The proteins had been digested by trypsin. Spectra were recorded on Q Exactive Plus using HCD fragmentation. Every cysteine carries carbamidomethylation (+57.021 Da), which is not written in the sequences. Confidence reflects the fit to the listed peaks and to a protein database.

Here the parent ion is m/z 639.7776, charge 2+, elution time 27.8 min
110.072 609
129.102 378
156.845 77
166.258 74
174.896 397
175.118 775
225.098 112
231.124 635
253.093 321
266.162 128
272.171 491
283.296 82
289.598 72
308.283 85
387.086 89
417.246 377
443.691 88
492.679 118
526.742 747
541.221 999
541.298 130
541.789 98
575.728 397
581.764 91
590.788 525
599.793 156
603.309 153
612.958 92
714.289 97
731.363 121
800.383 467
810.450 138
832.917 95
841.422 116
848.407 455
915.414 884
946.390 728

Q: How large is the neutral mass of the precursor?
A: 1277.541 Da, obtained as 2 × (m/z − 1.00728).

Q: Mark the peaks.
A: y1 = 175.12 | y3 = 417.25 | y5 = 603.31 | y7 = 731.36 | y10 2+ = 575.73 | b2 = 266.16 | y8-H3PO4 = 800.38 | y9-H3PO4 = 915.41 | y10-H3PO4 2+ = 526.74 | p-H3PO4 2+ = 590.79 | int(HD-CO) = 225.10 | int(HD) = 253.09 | immonium H = 110.07

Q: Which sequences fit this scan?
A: KHDS(+79.97)GAADLER [99%]

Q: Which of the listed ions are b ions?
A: b2.

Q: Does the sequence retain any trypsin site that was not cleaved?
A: 1 (after K1).

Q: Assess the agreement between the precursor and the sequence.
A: The theoretical m/z is 639.7773, which gives an error of +0.4 ppm.